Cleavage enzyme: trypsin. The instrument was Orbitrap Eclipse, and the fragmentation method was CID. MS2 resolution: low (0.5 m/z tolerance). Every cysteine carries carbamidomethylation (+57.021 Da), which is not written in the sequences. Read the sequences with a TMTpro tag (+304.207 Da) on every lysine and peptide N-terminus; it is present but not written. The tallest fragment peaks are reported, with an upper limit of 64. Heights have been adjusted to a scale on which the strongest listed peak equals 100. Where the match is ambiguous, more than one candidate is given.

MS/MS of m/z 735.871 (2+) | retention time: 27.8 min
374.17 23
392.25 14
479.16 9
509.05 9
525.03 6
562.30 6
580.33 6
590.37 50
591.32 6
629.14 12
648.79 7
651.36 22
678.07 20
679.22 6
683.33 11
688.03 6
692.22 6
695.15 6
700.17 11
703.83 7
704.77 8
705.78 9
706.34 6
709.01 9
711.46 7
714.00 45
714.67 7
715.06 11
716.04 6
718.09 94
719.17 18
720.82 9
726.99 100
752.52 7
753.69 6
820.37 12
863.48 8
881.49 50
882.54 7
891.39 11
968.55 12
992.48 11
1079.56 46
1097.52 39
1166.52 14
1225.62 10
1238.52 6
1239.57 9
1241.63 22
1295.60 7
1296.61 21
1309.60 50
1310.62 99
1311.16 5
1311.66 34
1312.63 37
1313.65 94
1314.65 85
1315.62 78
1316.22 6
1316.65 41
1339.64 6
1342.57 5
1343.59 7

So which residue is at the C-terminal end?
R, arginine.

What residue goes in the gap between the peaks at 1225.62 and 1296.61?
The interval measures 70.99 and matches alanine (A), residue mass 71.04.

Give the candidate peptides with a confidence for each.
SSTATESEQAR
Match confidence: very strong, 99%
Could also be: n/a

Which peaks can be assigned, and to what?
374.17: y3; 392.25: b1; 479.16: b2; 562.30: b3-H2O; 580.33: b3; 590.37: y5; 591.32: y5 M+1; 651.36: b4; 726.99: precursor-H2O²⁺; 752.52: b5; 820.37: y7; 863.48: b6-H2O; 881.49: b6; 882.54: b6 M+1; 891.39: y8; 968.55: b7; 992.48: y9; 1079.56: y10; 1097.52: b8; 1225.62: b9; 1296.61: b10

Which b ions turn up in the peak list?
b1, b2, b3, b4, b5, b6, b7, b8, b9 and b10.

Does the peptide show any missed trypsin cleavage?
None were missed.